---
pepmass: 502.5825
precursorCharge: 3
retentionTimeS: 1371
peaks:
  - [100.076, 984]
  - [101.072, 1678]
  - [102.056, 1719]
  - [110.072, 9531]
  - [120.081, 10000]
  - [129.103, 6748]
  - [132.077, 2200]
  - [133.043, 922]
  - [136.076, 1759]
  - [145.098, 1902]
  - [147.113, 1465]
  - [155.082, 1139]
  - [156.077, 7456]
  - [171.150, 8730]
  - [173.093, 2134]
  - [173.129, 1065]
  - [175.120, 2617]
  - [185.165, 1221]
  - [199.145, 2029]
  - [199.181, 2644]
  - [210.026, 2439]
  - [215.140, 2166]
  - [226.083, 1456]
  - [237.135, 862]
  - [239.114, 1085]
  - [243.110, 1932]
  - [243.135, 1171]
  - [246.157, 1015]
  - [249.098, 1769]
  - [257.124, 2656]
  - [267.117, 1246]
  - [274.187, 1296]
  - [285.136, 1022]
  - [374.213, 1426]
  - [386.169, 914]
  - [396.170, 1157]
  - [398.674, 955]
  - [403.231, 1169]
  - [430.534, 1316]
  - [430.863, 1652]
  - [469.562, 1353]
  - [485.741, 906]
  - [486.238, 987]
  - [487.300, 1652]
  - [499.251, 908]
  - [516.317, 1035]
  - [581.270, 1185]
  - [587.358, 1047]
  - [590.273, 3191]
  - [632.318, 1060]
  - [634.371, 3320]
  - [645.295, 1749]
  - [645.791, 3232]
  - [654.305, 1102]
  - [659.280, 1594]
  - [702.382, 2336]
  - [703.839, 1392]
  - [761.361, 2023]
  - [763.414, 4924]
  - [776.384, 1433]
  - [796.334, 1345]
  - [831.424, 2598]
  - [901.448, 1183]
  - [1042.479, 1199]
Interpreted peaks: 101.072 Imm-Q, 102.056 Imm-E, 110.072 Imm-H, 120.081 Imm-F, 133.043 Imm-C(cam), 156.077 y1, 171.150 a2, 199.145 b2, 215.140 int IE-CO, 237.135 int VH, 239.114 y2-H2O, 243.135 int IE, 257.124 y2, 285.136 int HF, 386.169 y3, 398.674 y6^2+, 469.562 y11^3+, 499.251 y4, 581.270 y9-H2O^2+, 590.273 y9^2+, 645.295 y10-H2O^2+, 645.791 y10-NH3^2+, 654.305 y10^2+, 659.280 y5, 703.839 y11^2+, 796.334 y6, 1042.479 y8
Putative peptide: VVQHFVHC[Carbamidomethyl]IETH, 99%
Theoretical neutral mass: 1504.7245 Da
Observed mass: 1504.726 Da

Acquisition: The sample is from Homo sapiens. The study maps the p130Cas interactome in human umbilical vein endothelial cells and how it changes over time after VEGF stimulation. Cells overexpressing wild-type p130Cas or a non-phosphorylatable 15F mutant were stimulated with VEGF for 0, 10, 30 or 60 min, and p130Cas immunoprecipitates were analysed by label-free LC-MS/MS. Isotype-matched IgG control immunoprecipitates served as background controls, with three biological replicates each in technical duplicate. Recorded for this sample: strain: HUVEC; material: endothelial cell lysate immunoprecipitate; treatment: untreated; time: 0 min; extract: control IP (mouse IgG); method: nanoLC-MS/MS Q Exactive, label-free DDA. Fragment ions were generated by HCD.